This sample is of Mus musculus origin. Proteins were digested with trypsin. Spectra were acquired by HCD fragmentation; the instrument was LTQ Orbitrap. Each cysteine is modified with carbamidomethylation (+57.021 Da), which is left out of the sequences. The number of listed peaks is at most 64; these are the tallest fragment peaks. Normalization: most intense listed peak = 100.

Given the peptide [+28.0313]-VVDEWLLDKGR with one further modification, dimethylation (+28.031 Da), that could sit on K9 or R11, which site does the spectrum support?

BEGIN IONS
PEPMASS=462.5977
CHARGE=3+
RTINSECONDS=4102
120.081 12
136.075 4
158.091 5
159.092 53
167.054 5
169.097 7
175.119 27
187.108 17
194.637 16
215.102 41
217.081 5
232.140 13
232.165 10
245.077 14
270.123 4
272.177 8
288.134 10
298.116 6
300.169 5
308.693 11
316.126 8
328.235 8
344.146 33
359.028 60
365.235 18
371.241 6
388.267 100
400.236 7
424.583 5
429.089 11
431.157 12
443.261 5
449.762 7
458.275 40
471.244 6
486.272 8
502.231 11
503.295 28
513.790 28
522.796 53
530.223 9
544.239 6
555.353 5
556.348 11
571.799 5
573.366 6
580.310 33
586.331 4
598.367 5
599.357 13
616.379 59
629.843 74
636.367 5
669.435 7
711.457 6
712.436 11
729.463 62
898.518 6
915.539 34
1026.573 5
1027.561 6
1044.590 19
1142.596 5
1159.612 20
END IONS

There is a fit between y(1) at 175.119 and y(2) at 232.140 and K9, and none between y(1) at 175.119 and y(2) at 232.140 and R11. Answer: K9 ([+28.0313]-VVDEWLLDK[+28.0313]GR).

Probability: 0.90
Fragment ions:
y(1)	175.119
y(2)	232.140
y(3)	388.267
y(3)^2+	194.637
y(4)	503.295
y(5)	616.379
y(5)^2+	308.693
y(6)	729.463
y(6)^2+	365.235
y(7)	915.539
y(7)^2+	458.275
y(8)	1044.590
y(8)^2+	522.796
y(9)	1159.612
y(9)^2+	580.310
y(10)^2+	629.843
b(4)	471.244
y(1)-NH3	158.091
y(3)-NH3	371.241
y(4)-NH3	486.272
y(5)-H2O	598.367
y(5)-NH3	599.357
y(6)-H2O	711.457
y(6)-NH3	712.436
y(7)-NH3	898.518
y(7)-NH3^2+	449.762
y(8)-H2O	1026.573
y(8)-NH3	1027.561
y(8)-H2O^2+	513.790
y(9)-NH3^2+	571.799
internal-VD-CO	187.108
internal-VD	215.102
internal-DE-CO	217.081
internal-DE	245.077
internal-WL-CO	272.177
internal-WL	300.169
internal-VDE	344.146
internal-DEW	431.157
internal-VDEW	530.223
internal-DEWL	544.239
immonium W	159.092